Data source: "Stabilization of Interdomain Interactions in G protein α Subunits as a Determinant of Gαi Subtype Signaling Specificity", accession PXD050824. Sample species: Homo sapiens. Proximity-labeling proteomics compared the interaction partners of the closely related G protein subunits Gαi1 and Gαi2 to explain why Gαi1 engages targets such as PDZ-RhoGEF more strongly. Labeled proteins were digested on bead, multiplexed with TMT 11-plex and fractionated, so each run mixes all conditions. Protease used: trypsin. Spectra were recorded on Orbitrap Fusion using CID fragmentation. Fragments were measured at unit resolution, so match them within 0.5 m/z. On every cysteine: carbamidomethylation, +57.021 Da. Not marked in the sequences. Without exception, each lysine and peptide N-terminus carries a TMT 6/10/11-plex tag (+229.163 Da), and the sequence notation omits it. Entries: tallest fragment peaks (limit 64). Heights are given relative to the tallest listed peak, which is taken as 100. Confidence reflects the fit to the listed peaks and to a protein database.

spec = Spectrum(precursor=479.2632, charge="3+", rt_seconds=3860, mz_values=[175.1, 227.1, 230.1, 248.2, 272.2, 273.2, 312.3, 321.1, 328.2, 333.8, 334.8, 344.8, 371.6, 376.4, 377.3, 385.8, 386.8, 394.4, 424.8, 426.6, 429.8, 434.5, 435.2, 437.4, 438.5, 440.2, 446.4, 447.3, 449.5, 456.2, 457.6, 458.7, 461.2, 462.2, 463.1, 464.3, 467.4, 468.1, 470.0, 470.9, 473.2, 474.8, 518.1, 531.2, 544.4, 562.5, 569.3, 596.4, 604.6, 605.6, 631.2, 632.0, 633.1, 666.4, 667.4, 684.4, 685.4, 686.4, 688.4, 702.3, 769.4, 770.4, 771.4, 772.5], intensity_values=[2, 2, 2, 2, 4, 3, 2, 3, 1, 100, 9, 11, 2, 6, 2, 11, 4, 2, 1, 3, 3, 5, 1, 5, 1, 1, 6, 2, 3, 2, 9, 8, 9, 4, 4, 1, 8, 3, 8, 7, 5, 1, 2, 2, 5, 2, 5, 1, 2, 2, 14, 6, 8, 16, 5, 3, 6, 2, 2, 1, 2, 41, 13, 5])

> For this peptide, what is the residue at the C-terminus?
Arginine, symbol R.

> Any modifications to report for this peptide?
The answer is no.

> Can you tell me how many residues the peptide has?
Peptide length = 11 residues.

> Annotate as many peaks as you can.
569.3 is y5; 666.4 is y6 +P; 333.8 is y6^2; 544.4 is b3 +VQS; 770.4 is b5 +PE; 385.8 is b5^2; 434.5 is b6^2 +P; 631.2 is b10^2; 667.4 is y6 iso1; 771.4 is b5 iso1

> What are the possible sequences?
VQSPEPPAPER
ID confidence: probable, 95%